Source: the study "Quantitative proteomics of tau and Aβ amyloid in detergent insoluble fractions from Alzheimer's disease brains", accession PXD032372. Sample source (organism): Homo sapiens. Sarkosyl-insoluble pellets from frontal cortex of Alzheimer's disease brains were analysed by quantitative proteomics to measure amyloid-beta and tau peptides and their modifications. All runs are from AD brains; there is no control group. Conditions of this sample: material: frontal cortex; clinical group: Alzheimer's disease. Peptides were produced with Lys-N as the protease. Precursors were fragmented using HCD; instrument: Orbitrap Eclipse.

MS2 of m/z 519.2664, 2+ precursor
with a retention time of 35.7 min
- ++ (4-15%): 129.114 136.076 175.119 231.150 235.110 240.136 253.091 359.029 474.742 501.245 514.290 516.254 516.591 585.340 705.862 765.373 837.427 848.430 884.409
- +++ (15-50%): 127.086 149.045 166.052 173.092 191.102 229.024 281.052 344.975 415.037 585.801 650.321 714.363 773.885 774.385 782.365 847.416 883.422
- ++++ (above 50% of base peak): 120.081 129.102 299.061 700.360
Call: KAATAAADFTA (confidence 99%)
Theoretical neutral mass: 1036.5189 Da
Precursor mass error: -0.7 ppm
Share of listed intensity explained: 24%
Bonds covered: 5 of 10
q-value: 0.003
Protein: Serine-threonine kinase receptor-associated protein (STRAP, Q9Y3F4)
Fragment ions: [(700.36, "b(8)+"), (120.08, "F immonium"), (847.42, "b(9)+"), (191.10, "y(2)+"), (173.09, "y(2)-H2O+"), (585.34, "b(7)+"), (514.29, "b(6)+"), (474.74, "b(10)++")]